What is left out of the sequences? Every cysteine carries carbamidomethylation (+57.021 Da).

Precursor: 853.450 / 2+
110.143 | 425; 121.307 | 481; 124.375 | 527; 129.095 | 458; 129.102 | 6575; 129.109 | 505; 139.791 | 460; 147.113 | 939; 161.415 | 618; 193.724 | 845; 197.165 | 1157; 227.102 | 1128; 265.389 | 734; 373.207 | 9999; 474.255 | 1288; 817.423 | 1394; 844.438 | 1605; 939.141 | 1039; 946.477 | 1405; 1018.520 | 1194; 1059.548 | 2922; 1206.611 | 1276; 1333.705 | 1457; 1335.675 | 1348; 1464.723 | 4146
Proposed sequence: KIEEFLEETLTPEK
Certainty: confident
Mods: none; Theoretical neutral mass: 1704.8822 Da; From protein: Chloride intracellular channel protein 5 (CLIC5, Q9NZA1); Residues: 246-259; Order not shown by the fragments: K1-I2, T9-L10, P12-E13
Annotated peaks:
147.11  y1
373.21  y3
474.26  y4
817.42  y7
946.48  y8
1059.55  y9
1206.61  y10
1335.68  y11
1464.72  y12
1018.52  b8
1333.71  b11
129.10  y1-H2O
844.44  prec-H2O^2
227.10  PE internal

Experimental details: Taxonomy: Homo sapiens. Precursor fragmentation: HCD.